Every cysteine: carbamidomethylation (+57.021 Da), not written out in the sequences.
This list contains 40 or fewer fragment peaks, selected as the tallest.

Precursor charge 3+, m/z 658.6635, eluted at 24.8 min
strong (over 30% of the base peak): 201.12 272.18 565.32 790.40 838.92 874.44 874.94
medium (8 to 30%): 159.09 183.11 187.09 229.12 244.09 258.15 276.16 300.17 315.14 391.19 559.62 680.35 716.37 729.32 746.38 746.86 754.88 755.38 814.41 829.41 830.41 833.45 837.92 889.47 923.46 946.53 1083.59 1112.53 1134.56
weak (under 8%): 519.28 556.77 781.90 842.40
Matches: {"LWNEANYHLSNLKDEK": 0.99}
Chemical formula: C88H132N24O28 | Precursor mass error: +2.2 ppm | Backbone bonds with an ion: 8 of 15 | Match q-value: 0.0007 | Neutral mass: 1972.969 Da | Residues the ladder does not order: L1-W2, N3-E4, A5-Y7, S10-L12, E15-K16
Ion assignments: imm W = 159.09, y2-H2O = 258.15, a2 = 272.18, y2 = 276.16, b2 = 300.17, y3 = 391.19, y4 = 519.28, y12²⁺ = 716.37, y14-NH3²⁺ = 829.41, y7 = 833.45, y14²⁺ = 837.92, y8 = 946.53, y9 = 1083.59

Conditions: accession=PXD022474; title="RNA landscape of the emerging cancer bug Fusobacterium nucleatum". The origin of the sample is Fusobacterium nucleatum subsp. nucleatum ATCC 23726. The sample: strain: ATCC 23726. The digestion used trypsin. Spectra were acquired by HCD fragmentation; the instrument was Orbitrap Fusion.